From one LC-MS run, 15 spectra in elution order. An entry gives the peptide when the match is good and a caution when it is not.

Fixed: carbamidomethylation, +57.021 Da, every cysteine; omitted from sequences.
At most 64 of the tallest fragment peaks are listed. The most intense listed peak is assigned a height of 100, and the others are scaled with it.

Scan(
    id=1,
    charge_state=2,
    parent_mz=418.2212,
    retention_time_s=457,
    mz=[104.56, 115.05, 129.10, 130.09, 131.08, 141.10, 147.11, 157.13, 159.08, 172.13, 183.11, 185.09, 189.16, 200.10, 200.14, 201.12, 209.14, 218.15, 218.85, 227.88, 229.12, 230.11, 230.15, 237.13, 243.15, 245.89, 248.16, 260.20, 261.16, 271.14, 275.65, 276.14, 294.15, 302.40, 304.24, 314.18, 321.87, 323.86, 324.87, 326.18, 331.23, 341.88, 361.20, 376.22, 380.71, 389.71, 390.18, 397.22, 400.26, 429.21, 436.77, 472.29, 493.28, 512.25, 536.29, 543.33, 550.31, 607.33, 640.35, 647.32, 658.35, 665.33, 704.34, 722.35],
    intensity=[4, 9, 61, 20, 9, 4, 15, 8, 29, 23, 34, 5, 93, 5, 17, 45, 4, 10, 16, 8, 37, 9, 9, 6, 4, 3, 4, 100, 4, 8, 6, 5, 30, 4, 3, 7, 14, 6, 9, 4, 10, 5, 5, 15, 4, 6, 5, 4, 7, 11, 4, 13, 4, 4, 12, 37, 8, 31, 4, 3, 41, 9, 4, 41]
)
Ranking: none found

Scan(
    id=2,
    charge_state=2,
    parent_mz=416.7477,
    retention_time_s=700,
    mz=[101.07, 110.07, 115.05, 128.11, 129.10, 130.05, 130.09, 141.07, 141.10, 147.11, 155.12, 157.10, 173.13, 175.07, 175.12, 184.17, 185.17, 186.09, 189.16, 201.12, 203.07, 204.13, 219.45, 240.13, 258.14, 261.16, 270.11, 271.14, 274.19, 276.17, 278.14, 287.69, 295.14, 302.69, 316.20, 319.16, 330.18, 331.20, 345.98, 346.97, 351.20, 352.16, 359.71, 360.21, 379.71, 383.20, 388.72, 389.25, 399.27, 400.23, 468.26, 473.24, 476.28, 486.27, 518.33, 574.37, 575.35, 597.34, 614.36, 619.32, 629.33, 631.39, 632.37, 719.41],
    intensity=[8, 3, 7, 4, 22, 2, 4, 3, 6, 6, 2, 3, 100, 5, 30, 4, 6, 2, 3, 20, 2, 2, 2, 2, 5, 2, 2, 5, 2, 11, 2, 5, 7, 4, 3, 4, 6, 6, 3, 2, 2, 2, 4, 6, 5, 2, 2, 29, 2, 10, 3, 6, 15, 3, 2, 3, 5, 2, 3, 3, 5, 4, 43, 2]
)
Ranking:
1. TVGVSK[+114.0429]K - 0.99
Fragment ions:
| m/z | ion |
|---|---|
| 147.11 | y1 |
| 389.25 | y2 |
| 476.28 | y3 |
| 575.35 | y4 |
| 632.37 | y5 |
| 201.12 | b2 |
| 258.14 | b3 |
| 129.10 | y1-H2O |
| 130.09 | y1-NH3 |
| 614.36 | y5-H2O |
| 240.13 | b3-H2O |
| 173.13 | a2 |
| 157.10 | internal VG |
| 330.18 | internal SK[+114.0429] |
| 486.27 | internal GVSK[+114.0429] |

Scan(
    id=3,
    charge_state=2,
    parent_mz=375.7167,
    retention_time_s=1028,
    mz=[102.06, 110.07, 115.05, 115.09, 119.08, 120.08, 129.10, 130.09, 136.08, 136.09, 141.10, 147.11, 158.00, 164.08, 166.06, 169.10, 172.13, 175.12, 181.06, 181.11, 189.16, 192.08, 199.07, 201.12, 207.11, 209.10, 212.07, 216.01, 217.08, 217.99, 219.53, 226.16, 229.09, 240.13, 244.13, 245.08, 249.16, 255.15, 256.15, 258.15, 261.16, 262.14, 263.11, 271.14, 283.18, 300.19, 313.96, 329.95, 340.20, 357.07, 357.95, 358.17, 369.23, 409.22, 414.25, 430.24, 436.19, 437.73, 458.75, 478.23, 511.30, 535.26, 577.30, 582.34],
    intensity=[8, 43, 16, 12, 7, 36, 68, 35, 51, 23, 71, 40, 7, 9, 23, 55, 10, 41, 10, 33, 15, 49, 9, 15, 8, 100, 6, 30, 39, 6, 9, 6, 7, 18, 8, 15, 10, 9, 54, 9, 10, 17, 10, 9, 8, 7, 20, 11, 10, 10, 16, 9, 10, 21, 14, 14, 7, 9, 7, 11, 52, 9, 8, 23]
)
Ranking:
1. APAPAAPR - 0.75
Fragment ions:
| m/z | ion |
|---|---|
| 175.12 | y1 |
| 414.25 | y4 |
| 511.30 | y5 |
| 256.15 | y5²⁺ |
| 582.34 | y6 |
| 340.20 | y7²⁺ |
| 169.10 | b2 |
| 240.13 | b3 |
| 255.15 | y2-NH3 |
| 141.10 | a2 |

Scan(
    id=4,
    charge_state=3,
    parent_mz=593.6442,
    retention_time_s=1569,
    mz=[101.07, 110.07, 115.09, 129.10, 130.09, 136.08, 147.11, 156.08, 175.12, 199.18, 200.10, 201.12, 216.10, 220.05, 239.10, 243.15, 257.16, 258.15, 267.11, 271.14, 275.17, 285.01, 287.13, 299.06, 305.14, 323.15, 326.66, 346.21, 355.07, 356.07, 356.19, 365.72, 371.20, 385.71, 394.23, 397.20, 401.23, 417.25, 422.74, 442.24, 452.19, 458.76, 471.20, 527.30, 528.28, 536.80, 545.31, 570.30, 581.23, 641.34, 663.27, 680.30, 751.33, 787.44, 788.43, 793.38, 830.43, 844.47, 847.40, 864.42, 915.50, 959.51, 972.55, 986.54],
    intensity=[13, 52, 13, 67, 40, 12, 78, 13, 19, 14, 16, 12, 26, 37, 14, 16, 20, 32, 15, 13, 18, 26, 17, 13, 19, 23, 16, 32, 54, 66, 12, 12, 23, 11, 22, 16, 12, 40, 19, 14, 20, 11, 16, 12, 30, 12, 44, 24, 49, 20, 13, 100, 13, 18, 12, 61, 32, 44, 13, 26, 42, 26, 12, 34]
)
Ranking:
1. ANHEEVLAAGK[+114.0429]QAAQK - 0.99
Fragment ions:
| m/z | ion |
|---|---|
| 147.11 | y1 |
| 275.17 | y2 |
| 346.21 | y3 |
| 417.25 | y4 |
| 545.31 | y5 |
| 787.44 | y6 |
| 394.23 | y6²⁺ |
| 844.47 | y7 |
| 422.74 | y7²⁺ |
| 915.50 | y8 |
| 986.54 | y9 |
| 323.15 | b3 |
| 452.19 | b4 |
| 581.23 | b5 |
| 680.30 | b6 |
| 793.38 | b7 |
| 397.20 | b7²⁺ |
| 864.42 | b8 |
| 129.10 | y1-H2O |
| 130.09 | y1-NH3 |
| 257.16 | y2-H2O |
| 258.15 | y2-NH3 |
| 528.28 | y5-NH3 |
| 385.71 | y6-NH3²⁺ |
| 305.14 | b3-H2O |
| 663.27 | b6-NH3 |
| 847.40 | b8-NH3 |
| 200.10 | internal QA |
| 267.11 | internal HE |
| 271.14 | internal QAA |
| 371.20 | internal K[+114.0429]Q |
| 442.24 | internal K[+114.0429]QA |
| 101.07 | imm. Q |
| 110.07 | imm. H |

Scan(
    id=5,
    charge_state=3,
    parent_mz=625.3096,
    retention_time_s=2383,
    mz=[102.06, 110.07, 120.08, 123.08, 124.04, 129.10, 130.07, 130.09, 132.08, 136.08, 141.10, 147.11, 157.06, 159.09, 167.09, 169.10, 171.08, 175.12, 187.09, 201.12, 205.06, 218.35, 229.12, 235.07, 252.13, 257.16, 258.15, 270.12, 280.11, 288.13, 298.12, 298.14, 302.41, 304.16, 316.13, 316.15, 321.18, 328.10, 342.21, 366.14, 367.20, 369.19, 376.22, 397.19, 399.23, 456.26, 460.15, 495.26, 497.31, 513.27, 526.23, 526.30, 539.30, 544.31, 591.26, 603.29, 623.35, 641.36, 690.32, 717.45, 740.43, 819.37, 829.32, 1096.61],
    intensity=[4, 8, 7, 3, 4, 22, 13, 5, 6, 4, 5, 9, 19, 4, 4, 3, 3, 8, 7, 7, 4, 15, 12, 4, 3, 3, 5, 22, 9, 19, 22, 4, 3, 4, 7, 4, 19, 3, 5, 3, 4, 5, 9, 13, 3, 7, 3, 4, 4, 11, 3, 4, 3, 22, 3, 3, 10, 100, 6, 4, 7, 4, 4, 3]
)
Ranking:
1. EWVESM[+15.9949]GGK[+114.0429]VPPATQK - 0.90
Fragment ions:
| m/z | ion |
|---|---|
| 147.11 | y1 |
| 376.22 | y3 |
| 544.31 | y5 |
| 641.36 | y6 |
| 321.18 | y6²⁺ |
| 740.43 | y7 |
| 1096.61 | y10 |
| 316.13 | b2 |
| 129.10 | y1-H2O |
| 130.09 | y1-NH3 |
| 257.16 | y2-H2O |
| 258.15 | y2-NH3 |
| 526.30 | y5-H2O |
| 623.35 | y6-H2O |
| 298.12 | b2-H2O |
| 397.19 | b3-H2O |
| 526.23 | b4-H2O |
| 102.06 | a1 |
| 288.13 | a2 |
| 141.10 | internal PA-CO |
| 169.10 | internal PA |
| 201.12 | internal VE-CO |
| 205.06 | internal M[+15.9949]G |
| 229.12 | internal VE |
| 235.07 | internal SM[+15.9949] |
| 298.14 | internal VES-H2O |
| 316.15 | internal VES |
| 342.21 | internal K[+114.0429]V |
| 367.20 | internal PPAT |
| 399.23 | internal GK[+114.0429]V |
| 456.26 | internal GGK[+114.0429]V |
| 495.26 | internal PPATQ |
| 159.09 | imm. W |

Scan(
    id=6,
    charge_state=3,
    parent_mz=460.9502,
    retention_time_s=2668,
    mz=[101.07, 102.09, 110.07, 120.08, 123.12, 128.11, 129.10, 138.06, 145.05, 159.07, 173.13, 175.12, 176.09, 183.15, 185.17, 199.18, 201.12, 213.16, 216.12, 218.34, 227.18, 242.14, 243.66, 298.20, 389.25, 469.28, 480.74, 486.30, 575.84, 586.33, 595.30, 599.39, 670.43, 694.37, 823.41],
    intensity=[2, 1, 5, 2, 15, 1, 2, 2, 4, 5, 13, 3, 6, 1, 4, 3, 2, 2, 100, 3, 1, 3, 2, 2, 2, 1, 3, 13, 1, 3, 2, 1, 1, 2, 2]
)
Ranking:
1. IVQQK[+114.0429]ALPLTR - 0.90
Fragment ions:
| m/z | ion |
|---|---|
| 175.12 | y1 |
| 389.25 | y3 |
| 486.30 | y4 |
| 243.66 | y4²⁺ |
| 599.39 | y5 |
| 670.43 | y6 |
| 213.16 | b2 |
| 469.28 | b4 |
| 575.84 | y9-H2O²⁺ |
| 185.17 | a2 |
| 101.07 | imm. Q |

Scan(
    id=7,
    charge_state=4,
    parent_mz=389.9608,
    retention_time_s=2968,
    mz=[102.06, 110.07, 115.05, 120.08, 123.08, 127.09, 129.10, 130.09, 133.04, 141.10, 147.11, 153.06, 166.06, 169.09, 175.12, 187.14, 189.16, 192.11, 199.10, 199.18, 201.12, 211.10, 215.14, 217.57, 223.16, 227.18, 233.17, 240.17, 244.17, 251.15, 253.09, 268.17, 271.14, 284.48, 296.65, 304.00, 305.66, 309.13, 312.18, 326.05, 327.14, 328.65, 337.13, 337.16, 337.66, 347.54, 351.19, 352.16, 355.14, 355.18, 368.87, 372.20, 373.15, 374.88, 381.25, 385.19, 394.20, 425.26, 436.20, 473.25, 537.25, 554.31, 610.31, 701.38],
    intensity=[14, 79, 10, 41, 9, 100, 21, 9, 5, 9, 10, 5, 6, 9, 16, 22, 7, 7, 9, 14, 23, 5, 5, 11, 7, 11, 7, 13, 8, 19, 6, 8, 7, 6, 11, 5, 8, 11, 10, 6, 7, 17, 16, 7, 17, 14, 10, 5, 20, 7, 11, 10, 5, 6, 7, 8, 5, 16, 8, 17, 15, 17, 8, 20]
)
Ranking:
1. VK[+114.0429]NGETLFELHR - 0.90
Fragment ions:
| m/z | ion |
|---|---|
| 175.12 | y1 |
| 312.18 | y2 |
| 425.26 | y3 |
| 554.31 | y4 |
| 701.38 | y5 |
| 351.19 | y5²⁺ |
| 102.06 | imm. E |
| 110.07 | imm. H |
| 120.08 | imm. F |

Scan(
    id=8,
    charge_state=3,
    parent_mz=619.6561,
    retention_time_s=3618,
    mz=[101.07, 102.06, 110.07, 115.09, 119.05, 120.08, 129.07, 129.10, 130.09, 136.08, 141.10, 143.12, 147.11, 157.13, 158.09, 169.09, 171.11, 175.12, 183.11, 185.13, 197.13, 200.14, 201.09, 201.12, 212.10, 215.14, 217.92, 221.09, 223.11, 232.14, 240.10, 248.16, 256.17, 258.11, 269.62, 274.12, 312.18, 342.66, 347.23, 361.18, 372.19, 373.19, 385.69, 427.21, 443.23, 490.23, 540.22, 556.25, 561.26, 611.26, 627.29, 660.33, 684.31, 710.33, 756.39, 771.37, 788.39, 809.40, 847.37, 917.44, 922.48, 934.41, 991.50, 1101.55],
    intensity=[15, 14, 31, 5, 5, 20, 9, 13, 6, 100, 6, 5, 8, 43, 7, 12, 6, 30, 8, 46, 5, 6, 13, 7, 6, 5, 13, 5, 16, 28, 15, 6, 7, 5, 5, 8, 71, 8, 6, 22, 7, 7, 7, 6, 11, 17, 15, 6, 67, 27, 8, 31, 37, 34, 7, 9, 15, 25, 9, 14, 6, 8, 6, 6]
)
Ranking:
1. LAAEK[+114.0429]EALEQVAEEGR - 0.90
Fragment ions:
| m/z | ion |
|---|---|
| 175.12 | y1 |
| 232.14 | y2 |
| 361.18 | y3 |
| 490.23 | y4 |
| 561.26 | y5 |
| 660.33 | y6 |
| 788.39 | y7 |
| 917.44 | y8 |
| 1101.55 | y10 |
| 185.13 | b2 |
| 256.17 | b3 |
| 756.39 | b6 |
| 158.09 | y1-NH3 |
| 771.37 | y7-NH3 |
| 385.69 | y7-H2O²⁺ |
| 157.13 | a2 |
| 443.23 | internal AEK[+114.0429] |
| 101.07 | imm. Q |
| 102.06 | imm. E |

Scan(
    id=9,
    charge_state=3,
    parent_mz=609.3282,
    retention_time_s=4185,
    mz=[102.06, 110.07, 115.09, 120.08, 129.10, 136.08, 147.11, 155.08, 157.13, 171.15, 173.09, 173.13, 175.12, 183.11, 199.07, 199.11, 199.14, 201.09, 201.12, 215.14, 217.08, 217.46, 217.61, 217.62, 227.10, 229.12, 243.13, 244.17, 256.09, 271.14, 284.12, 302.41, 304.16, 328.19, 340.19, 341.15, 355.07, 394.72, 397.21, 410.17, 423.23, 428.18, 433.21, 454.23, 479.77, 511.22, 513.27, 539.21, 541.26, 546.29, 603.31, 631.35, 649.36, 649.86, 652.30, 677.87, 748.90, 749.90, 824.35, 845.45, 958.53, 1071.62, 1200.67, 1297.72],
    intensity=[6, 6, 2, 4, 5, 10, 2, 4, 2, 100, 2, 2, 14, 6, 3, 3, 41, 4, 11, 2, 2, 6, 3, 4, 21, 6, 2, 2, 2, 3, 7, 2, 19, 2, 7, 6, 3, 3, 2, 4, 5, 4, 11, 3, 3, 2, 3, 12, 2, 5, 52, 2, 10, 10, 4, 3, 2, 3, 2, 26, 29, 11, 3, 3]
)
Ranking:
1. VVESGGPEILK[+114.0429]GLEER - 0.99
Fragment ions:
| m/z | ion |
|---|---|
| 175.12 | y1 |
| 304.16 | y2 |
| 433.21 | y3 |
| 546.29 | y4 |
| 603.31 | y5 |
| 845.45 | y6 |
| 423.23 | y6²⁺ |
| 958.53 | y7 |
| 479.77 | y7²⁺ |
| 1071.62 | y8 |
| 1200.67 | y9 |
| 1297.72 | y10 |
| 649.36 | y10²⁺ |
| 677.87 | y11²⁺ |
| 749.90 | y13²⁺ |
| 199.14 | b2 |
| 328.19 | b3 |
| 397.21 | b4-H2O |
| 454.23 | b5-H2O |
| 171.15 | a2 |
| 155.08 | internal GP |
| 199.07 | internal ES-H2O |
| 199.11 | internal PE-CO |
| 201.12 | internal VE-CO |
| 215.14 | internal EI-CO |
| 217.08 | internal ES |
| 227.10 | internal PE |
| 229.12 | internal VE |
| 243.13 | internal EI |
| 284.12 | internal GPE |
| 340.19 | internal PEI |
| 341.15 | internal GGPE |
| 102.06 | imm. E |
| 649.86 | y10²⁺+i |

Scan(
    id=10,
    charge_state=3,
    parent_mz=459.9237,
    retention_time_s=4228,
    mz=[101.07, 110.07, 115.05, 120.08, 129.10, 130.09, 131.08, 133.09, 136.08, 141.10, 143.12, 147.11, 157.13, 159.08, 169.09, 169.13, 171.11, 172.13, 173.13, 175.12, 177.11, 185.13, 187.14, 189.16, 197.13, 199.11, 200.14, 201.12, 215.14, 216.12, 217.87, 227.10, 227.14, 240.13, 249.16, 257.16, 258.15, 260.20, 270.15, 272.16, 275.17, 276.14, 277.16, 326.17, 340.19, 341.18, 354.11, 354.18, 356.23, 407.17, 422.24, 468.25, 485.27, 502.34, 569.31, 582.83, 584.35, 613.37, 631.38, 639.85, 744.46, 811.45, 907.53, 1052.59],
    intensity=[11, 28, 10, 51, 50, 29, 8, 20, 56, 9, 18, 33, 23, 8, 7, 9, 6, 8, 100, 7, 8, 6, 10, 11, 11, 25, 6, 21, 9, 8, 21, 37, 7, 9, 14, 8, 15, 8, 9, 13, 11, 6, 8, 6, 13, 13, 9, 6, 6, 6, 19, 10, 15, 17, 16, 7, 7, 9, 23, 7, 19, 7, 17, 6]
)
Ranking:
1. VPELQK[+114.0429]FFQK - 0.99
Fragment ions:
| m/z | ion |
|---|---|
| 147.11 | y1 |
| 275.17 | y2 |
| 422.24 | y3 |
| 569.31 | y4 |
| 811.45 | y5 |
| 1052.59 | y7 |
| 639.85 | y9²⁺ |
| 197.13 | b2 |
| 326.17 | b3 |
| 129.10 | y1-H2O |
| 130.09 | y1-NH3 |
| 257.16 | y2-H2O |
| 258.15 | y2-NH3 |
| 169.13 | a2 |
| 340.19 | internal PEL |
| 468.25 | internal PELQ |
| 101.07 | imm. Q |
| 120.08 | imm. F |

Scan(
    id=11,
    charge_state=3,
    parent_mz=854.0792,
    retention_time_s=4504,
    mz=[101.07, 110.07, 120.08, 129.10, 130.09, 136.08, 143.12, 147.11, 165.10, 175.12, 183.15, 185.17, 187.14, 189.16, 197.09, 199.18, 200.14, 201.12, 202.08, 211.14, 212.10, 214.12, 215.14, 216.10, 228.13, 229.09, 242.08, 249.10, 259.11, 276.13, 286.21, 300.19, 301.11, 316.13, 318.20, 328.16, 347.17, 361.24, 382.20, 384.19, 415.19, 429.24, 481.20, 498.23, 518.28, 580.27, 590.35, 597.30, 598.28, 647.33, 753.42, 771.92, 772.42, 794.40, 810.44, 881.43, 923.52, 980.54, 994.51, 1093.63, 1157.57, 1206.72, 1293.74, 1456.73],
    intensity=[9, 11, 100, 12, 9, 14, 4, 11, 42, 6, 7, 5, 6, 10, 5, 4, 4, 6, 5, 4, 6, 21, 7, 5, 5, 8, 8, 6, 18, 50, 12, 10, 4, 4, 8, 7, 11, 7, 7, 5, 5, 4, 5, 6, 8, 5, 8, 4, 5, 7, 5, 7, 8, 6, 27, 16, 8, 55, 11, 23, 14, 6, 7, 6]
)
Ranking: no reliable match

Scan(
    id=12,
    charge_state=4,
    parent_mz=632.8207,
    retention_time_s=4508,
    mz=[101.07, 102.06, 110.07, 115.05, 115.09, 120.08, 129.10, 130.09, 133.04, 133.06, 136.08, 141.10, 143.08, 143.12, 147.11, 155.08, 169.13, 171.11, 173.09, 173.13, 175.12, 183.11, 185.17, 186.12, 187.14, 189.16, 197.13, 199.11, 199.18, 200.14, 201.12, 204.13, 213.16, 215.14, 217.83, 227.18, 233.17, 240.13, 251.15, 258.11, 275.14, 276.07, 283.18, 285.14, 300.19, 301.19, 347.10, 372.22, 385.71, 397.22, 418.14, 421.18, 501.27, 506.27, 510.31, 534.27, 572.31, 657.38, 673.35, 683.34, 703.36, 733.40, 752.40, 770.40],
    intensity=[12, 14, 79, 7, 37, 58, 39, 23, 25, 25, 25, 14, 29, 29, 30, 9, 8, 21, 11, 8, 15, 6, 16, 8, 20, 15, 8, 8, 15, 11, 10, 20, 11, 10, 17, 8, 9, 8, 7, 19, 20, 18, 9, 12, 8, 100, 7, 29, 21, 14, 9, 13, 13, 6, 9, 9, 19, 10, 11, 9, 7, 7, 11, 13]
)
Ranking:
1. AADCPGK[+114.0429]LFIFHSSLPTAEAPGK - 0.99
Fragment ions:
| m/z | ion |
|---|---|
| 147.11 | y1 |
| 204.13 | y2 |
| 301.19 | y3 |
| 372.22 | y4 |
| 501.27 | y5 |
| 572.31 | y6 |
| 673.35 | y7 |
| 770.40 | y8 |
| 385.71 | y8²⁺ |
| 143.08 | b2 |
| 258.11 | b3 |
| 418.14 | b4 |
| 129.10 | y1-H2O |
| 130.09 | y1-NH3 |
| 186.12 | y2-H2O |
| 283.18 | y3-H2O |
| 752.40 | y8-H2O |
| 115.09 | a2 |
| 155.08 | internal PG |
| 171.11 | internal PT-CO |
| 173.09 | internal TA |
| 173.13 | internal SL-CO |
| 183.11 | internal SL-H2O |
| 199.11 | internal PT |
| 201.12 | internal SL |
| 276.07 | internal DC |
| 285.14 | internal FH |
| 347.10 | internal ADC |
| 397.22 | internal PGK[+114.0429] |
| 510.31 | internal PGK[+114.0429]L |
| 657.38 | internal PGK[+114.0429]LF |
| 102.06 | imm. E |
| 110.07 | imm. H |
| 120.08 | imm. F |
| 133.04 | imm. C(cam) |

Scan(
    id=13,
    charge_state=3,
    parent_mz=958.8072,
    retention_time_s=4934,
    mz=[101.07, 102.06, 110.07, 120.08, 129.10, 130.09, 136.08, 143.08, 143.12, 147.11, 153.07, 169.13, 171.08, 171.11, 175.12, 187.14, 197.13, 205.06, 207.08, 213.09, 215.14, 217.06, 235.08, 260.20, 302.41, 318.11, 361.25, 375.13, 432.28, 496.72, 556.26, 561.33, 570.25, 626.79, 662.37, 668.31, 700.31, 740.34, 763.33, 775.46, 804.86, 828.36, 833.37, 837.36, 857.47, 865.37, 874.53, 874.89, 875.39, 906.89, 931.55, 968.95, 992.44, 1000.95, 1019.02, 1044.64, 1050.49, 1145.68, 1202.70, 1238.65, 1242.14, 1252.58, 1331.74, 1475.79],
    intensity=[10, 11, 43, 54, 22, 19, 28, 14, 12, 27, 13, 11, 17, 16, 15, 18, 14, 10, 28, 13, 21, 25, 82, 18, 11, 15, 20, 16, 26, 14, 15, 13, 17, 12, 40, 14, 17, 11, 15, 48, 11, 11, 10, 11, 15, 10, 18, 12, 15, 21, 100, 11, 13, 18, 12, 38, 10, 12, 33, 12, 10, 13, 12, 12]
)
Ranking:
1. M[+15.9949]STGPDIHHFIM[+15.9949]GSEGTLGVITEATIK - 0.99
Fragment ions:
| m/z | ion |
|---|---|
| 147.11 | y1 |
| 260.20 | y2 |
| 361.25 | y3 |
| 432.28 | y4 |
| 561.33 | y5 |
| 662.37 | y6 |
| 775.46 | y7 |
| 874.53 | y8 |
| 931.55 | y9 |
| 1044.64 | y10 |
| 1145.68 | y11 |
| 1202.70 | y12 |
| 1331.74 | y13 |
| 1475.79 | y15 |
| 235.08 | b2 |
| 496.72 | b9²⁺ |
| 570.25 | b10²⁺ |
| 1252.58 | b11 |
| 626.79 | b11²⁺ |
| 700.31 | b12²⁺ |
| 865.37 | b16²⁺ |
| 1000.95 | b19²⁺ |
| 1050.49 | b20²⁺ |
| 129.10 | y1-H2O |
| 130.09 | y1-NH3 |
| 171.08 | b2-CH4SO |
| 217.06 | b2-H2O |
| 318.11 | b3-H2O |
| 375.13 | b4-H2O |
| 837.36 | b8-H2O |
| 763.33 | b14-H2O²⁺ |
| 906.89 | b17-H2O²⁺ |
| 207.08 | a2 |
| 143.12 | internal LG-CO |
| 171.11 | internal LG |
| 187.14 | internal TL-CO |
| 197.13 | internal TL-H2O |
| 205.06 | internal M[+15.9949]G |
| 213.09 | internal PD |
| 215.14 | internal TL |
| 102.06 | imm. E |
| 110.07 | imm. H |
| 120.08 | imm. F |

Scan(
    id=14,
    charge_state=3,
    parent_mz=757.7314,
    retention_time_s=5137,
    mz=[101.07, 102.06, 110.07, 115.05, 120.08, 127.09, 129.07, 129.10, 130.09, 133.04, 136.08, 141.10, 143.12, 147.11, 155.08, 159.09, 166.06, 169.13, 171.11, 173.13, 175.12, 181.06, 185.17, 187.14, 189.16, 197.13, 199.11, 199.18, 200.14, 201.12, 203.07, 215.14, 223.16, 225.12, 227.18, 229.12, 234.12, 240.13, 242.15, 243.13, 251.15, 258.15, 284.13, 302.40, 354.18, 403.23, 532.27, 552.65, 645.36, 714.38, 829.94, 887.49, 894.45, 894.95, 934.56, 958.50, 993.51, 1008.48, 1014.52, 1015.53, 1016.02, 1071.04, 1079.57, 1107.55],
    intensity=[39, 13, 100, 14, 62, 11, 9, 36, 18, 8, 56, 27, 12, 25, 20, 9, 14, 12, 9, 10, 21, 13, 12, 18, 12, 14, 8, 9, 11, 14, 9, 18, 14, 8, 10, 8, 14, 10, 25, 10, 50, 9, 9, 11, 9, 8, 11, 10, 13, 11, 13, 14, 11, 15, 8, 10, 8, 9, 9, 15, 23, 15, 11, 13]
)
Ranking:
1. LHSVCTLSK[+114.0429]MLEILEQQK - 0.90
Fragment ions:
| m/z | ion |
|---|---|
| 147.11 | y1 |
| 403.23 | y3 |
| 532.27 | y4 |
| 645.36 | y5 |
| 887.49 | y7 |
| 251.15 | b2 |
| 129.10 | y1-H2O |
| 130.09 | y1-NH3 |
| 258.15 | y2-NH3 |
| 958.50 | y15-H2O²⁺ |
| 1071.04 | y17-NH3²⁺ |
| 223.16 | a2 |
| 101.07 | imm. Q |
| 102.06 | imm. E |
| 110.07 | imm. H |
| 133.04 | imm. C(cam) |

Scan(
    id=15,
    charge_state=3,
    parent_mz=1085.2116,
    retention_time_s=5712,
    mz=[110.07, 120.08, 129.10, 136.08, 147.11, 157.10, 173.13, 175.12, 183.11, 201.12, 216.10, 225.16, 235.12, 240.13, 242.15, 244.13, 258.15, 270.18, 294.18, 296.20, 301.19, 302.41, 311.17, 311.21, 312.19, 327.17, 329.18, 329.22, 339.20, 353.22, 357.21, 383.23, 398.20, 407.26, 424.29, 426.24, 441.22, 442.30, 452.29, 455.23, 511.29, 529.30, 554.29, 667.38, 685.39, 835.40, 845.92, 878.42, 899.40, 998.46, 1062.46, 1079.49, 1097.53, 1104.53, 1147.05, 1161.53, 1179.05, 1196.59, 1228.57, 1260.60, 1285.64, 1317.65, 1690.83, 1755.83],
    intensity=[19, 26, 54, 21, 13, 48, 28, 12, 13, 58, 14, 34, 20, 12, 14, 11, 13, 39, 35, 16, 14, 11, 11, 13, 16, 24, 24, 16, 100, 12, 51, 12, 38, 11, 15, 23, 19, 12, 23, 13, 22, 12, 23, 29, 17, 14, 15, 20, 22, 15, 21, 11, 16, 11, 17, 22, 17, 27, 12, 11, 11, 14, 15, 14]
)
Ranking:
1. GVLSLSGAIVSLSDEAPHM[+15.9949]LVVYSANGEM[+15.9949]FK - 0.90
Fragment ions:
| m/z | ion |
|---|---|
| 147.11 | y1 |
| 294.18 | y2 |
| 441.22 | y3 |
| 899.40 | y8 |
| 1062.46 | y9 |
| 1161.53 | y10 |
| 1260.60 | y11 |
| 1179.05 | y21²⁺ |
| 1228.57 | y22²⁺ |
| 157.10 | b2 |
| 270.18 | b3 |
| 357.21 | b4 |
| 685.39 | b8 |
| 835.40 | y8-CH4SO |
| 998.46 | y9-CH4SO |
| 1097.53 | y10-CH4SO |
| 1690.83 | y15-CH4SO |
| 1147.05 | y21-CH4SO²⁺ |
| 1196.59 | y22-CH4SO²⁺ |
| 339.20 | b4-H2O |
| 452.29 | b5-H2O |
| 667.38 | b8-H2O |
| 129.10 | a2 |
| 329.22 | a4 |
| 173.13 | internal LS-CO |
| 183.11 | internal LS-H2O |
| 201.12 | internal LS |
| 216.10 | internal SGA |
| 235.12 | internal PH |
| 240.13 | internal LSG-H2O |
| 242.15 | internal GAI |
| 258.15 | internal LSG |
| 329.18 | internal LSGA |
| 110.07 | imm. H |
| 120.08 | imm. F |
| 136.08 | imm. Y |

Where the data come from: The sample is from Homo sapiens. Recorded for this sample: strain: U2OS; material: cells; treatment: MG132 (proteasome inhibitor); dose: 10 µM; time: 4 h; medium: DMEM with 10% fetal bovine serum; extract: diGly (K-ε-GG) antibody enrichment; fraction: pool P1. Enzyme: trypsin. Fragment spectra were generated by HCD and measured on Q Exactive.